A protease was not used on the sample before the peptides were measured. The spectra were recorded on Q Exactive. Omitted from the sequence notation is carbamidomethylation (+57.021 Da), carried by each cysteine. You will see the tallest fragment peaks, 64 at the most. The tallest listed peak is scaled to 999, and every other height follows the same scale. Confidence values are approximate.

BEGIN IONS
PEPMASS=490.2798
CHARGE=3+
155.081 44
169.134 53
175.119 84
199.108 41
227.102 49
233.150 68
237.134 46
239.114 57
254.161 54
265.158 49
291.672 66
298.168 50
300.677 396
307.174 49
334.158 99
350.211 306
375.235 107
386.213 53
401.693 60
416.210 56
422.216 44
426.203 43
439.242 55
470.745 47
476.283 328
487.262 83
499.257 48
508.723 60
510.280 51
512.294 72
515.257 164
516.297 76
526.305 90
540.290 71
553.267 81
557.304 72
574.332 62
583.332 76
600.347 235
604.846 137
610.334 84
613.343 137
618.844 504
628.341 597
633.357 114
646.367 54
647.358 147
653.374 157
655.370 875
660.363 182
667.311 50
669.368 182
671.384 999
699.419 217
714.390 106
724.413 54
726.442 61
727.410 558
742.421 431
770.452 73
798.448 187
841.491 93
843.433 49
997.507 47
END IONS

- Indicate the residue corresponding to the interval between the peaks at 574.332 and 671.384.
  The separation is 97.052, consistent with proline (P) at residue mass 97.053.

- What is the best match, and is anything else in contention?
  #1 AGTRELVAPRANTL (0.99)

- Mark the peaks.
  - 671.384: y6
- 628.341: b6
- 727.410: b7
- 618.844: b12++
- 742.421: y7
- 600.347: a6
- 699.419: a7
- 798.448: b8
- 660.363: b13-H2O++
- 669.368: b13++
- 515.257: b5
- 653.374: y6-H2O
- 841.491: y8
- 526.305: b10++
- 610.334: b6-H2O
- 487.262: a5
- 770.452: a8
- 557.304: y5-NH3
- 540.290: PRANT internal
- 233.150: y2
- 574.332: y5
- 439.242: PRAN internal
- 254.161: PR internal
- 724.413: y7-H2O
- 386.213: b4

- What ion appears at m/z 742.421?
  Identity of m/z 742.421: y7 - the last 7 residues (APRANTL), charge 1+.

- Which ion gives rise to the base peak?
  The signal at m/z 671.384 is annotated y6: the last 6 residues (PRANTL), charge 1+.

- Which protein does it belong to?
  Epididymis-specific alpha-mannosidase (Man2b2, O54782, Mus musculus), residues 562 to 575.